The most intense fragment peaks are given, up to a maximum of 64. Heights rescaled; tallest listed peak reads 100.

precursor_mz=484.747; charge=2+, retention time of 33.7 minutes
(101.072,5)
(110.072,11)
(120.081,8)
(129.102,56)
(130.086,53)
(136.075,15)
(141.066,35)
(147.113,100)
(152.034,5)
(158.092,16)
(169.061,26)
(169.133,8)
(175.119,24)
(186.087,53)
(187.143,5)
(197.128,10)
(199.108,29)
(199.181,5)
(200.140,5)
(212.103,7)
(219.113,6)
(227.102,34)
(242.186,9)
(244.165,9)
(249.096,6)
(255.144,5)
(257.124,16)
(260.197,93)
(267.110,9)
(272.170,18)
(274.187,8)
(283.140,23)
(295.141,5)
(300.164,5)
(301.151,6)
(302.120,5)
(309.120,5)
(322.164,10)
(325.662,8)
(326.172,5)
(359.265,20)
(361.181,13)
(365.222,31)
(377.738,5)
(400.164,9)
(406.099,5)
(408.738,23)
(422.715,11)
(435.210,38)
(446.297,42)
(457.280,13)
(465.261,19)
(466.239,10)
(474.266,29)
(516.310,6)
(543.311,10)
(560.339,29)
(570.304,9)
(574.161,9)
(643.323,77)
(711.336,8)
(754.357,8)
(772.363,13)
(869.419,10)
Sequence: VPEPC[+71.0371]QPK
Probability: 0.70
Assignments: 101.07 (imm(Q)), 129.10 (y_1-H2O), 130.09 (y_1-NH3), 147.11 (y_1), 169.13 (a_2), 197.13 (b_2), 244.17 (y_2), 322.16 (y_5++), 326.17 (b_3), 400.16 (PC[+71.0371]Q internal), 435.21 (y_7++), 643.32 (y_5), 754.36 (y_6-H2O), 772.36 (y_6), 869.42 (y_7)

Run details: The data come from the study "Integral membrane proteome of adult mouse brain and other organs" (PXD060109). Organism(s): Mus musculus. Conditions of this sample: genotype: wild type; material: bladder; extract: integral membrane fraction (carbonate-extracted); time: adult. Protein digestion was performed with trypsin.